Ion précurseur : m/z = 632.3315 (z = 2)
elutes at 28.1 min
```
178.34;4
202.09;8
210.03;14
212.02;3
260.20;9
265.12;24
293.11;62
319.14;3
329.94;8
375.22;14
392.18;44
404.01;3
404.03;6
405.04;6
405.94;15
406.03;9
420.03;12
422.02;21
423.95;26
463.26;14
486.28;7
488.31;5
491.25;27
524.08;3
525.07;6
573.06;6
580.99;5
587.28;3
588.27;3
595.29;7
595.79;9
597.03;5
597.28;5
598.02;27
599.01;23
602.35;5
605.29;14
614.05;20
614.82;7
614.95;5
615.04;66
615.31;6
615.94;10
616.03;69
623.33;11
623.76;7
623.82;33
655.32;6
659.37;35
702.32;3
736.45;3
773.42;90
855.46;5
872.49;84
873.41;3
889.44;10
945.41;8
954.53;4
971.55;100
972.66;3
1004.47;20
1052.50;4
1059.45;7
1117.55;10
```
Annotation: 260.20 -> y2 | 265.12 -> a2 | 293.11 -> b2 | 375.22 -> y3 | 392.18 -> b3 | 463.26 -> a4 | 486.28 -> y9++ | 488.31 -> y4 | 491.25 -> b4 | 587.28 -> b5-H2O | 588.27 -> b5-NH3 | 602.35 -> y5 | 605.29 -> b5 | 623.33 -> prec-H2O++ | 623.82 -> prec-NH3++ | 659.37 -> y6 | 773.42 -> y7 | 855.46 -> y8-NH3 | 872.49 -> y8 | 889.44 -> b8 | 954.53 -> y9-NH3 | 971.55 -> y9 | 1004.47 -> b9 | 1117.55 -> b10
Match: YEVVNGNIDLK
Confidence in the match: secure, 99%
Alternatives: none in contention
Molecular formula: C56H90N14O19; Calculated mass: 1262.6507 Da; Share of listed intensity explained: 58%; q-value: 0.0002; Stretches of unproven order: Y1-E2

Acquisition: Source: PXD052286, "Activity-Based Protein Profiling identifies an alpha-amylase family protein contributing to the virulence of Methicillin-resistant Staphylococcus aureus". This one is from Staphylococcus aureus. Activity-based protein profiling was used to find active retaining glycosidases in methicillin-resistant Staphylococcus aureus as possible drug targets. Live USA300 JE2 cells were labelled with a cocktail of three biotinylated glycosidase probes or with DMSO vehicle, in three biological replicates, and the probe-bound proteins were enriched on streptavidin and identified by LC-MS/MS. Candidate enzymes were then tested by CRISPRi silencing for growth, biofilm formation and virulence. Conditions of this sample: strain: USA300 JE2; material: cells; medium: tryptic soy agar with 100 mM MgCl2; time: 24 h growth; extract: streptavidin enrichment of probe-labelled proteins. Digestion protease: trypsin. MS2 spectra: CID, acquired on LTQ Orbitrap.